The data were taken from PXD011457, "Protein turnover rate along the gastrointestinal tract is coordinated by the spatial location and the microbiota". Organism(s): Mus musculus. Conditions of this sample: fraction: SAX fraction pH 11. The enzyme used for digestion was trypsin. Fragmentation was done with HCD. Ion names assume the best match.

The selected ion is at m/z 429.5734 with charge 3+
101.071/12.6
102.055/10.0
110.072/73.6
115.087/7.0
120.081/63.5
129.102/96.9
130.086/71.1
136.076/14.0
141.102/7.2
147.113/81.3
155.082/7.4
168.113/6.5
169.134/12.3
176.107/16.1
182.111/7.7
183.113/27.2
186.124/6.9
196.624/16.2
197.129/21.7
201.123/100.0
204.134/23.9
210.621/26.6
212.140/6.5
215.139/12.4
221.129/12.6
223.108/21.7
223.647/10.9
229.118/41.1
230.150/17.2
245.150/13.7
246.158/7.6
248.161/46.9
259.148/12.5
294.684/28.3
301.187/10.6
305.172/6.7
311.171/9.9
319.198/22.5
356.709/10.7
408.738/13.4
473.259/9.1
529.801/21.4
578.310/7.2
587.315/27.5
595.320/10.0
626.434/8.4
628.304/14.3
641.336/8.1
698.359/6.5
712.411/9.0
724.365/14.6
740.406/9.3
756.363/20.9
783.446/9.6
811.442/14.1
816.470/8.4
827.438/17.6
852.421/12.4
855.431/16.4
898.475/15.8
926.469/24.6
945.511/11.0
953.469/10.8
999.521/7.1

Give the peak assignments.
y1 +K (147.113), y2 +T (248.161), y3 +A (319.198), y7 (816.470), y7²⁺ (408.738), y8 +E (945.511), y8²⁺ (473.259), y9²⁺ +L (529.801), y10²⁺ +D (587.315), b2 +ID (229.118), y1-H2O (129.102), y1-NH3 (130.086), y2-H2O (230.150), y3-H2O (301.187), y10-H2O²⁺ (578.310), b6-NH3 (724.365), b7-NH3 (852.421), a2 (201.123), imm. Q (101.071), imm. E (102.055)

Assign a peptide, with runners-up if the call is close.
IDLENRQVATK (prob. 99%)

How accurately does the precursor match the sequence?
The mass error is -0.5 ppm, as the calculated m/z is 429.5736.

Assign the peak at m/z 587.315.
m/z 587.315 is y10²⁺: the last 10 residues (DLENRQVATK), charge 2+.